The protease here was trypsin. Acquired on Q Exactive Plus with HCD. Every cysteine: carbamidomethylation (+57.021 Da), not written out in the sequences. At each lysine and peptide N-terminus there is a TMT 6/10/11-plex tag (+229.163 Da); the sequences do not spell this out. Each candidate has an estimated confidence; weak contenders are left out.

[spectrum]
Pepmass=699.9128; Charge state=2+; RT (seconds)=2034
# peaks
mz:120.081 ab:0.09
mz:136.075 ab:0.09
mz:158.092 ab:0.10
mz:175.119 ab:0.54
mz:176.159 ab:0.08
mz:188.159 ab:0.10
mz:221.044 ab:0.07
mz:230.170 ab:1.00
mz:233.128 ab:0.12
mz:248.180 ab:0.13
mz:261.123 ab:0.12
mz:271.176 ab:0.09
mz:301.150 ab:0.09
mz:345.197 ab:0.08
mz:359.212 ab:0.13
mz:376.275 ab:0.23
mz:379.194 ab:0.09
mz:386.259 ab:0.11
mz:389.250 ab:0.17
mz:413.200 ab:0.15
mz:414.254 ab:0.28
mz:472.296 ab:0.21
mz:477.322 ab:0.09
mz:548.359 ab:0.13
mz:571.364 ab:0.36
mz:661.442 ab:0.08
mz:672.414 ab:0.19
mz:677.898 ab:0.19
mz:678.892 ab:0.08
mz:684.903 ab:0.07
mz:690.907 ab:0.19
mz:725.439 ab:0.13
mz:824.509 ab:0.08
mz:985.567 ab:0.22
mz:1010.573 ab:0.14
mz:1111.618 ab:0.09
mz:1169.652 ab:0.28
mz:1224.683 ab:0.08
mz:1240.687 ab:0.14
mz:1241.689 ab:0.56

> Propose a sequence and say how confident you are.
1) PSPITVGETLR: 0.99

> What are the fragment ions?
{"175.119": "y1 +R", "389.250": "y3 +TL", "985.567": "y9", "414.254": "b2 +PS", "725.439": "b5 +PIT", "824.509": "b6 +V", "1010.573": "b8 +GE", "1111.618": "b9 +T", "158.092": "y1-NH3", "271.176": "y2-NH3", "386.259": "a2", "690.907": "prec-H2O++", "230.170": "intact tag"}

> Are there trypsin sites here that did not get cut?
No, none.